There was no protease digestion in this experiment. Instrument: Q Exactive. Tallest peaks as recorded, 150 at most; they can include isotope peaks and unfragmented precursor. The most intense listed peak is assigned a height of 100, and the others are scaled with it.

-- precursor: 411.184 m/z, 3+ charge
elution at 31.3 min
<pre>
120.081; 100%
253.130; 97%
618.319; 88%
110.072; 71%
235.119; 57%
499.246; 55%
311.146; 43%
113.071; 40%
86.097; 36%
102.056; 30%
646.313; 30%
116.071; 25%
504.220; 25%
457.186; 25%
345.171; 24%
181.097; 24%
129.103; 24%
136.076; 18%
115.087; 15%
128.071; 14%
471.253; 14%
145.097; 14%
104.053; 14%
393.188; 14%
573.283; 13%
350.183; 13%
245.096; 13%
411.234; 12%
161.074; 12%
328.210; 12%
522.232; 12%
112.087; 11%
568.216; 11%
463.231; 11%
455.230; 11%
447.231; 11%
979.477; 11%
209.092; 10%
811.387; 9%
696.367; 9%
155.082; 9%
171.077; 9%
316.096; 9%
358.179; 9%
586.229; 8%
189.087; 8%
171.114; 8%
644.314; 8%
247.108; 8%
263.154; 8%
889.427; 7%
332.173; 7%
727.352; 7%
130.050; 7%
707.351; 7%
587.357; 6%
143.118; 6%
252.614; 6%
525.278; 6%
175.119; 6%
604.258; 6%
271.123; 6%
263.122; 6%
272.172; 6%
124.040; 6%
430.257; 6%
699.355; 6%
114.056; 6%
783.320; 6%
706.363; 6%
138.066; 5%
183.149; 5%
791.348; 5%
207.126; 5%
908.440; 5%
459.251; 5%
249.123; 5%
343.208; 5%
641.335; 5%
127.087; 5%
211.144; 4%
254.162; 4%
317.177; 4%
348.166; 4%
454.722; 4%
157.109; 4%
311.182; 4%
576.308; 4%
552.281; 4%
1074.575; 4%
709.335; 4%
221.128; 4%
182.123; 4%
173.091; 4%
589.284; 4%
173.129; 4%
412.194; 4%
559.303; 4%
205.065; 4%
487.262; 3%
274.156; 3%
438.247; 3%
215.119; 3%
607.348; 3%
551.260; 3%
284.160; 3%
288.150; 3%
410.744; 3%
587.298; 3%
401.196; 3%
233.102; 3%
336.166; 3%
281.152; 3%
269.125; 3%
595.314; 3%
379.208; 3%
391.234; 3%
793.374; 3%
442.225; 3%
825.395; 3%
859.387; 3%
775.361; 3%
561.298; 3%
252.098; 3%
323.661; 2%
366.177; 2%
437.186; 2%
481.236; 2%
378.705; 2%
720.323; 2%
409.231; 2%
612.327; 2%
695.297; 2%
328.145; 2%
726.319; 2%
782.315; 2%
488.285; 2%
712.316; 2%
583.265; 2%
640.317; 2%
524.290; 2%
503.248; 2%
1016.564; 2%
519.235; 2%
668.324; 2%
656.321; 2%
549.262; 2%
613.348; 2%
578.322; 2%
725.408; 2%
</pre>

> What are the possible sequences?
GMRPGFEGM(+15.99)PH (confidence 99%)

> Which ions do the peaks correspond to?
E immonium 102.06, M immonium 104.05, H immonium 110.07, R-NH3 immonium 112.09, F immonium 120.08, y1-H2O 138.07, a2 161.07, b3++ 173.09, y2-H2O 235.12, y2 253.13, internal RPG 311.18, a3 317.18, b6++ 323.66, b3-NH3 328.15, y3-CH4SO 336.17, b3 345.17, y4-CH4SO 393.19, b4 442.23, y4 457.19, a5 471.25, b5-H2O 481.24, b5 499.25, y5-CH4SO 522.23, y5-H2O 568.22, y5 586.23, a6 618.32, b6 646.31, y7-CH4SO 726.32, b7 775.36, y9-CH4SO 979.48

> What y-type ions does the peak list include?
y2, y4 and y5.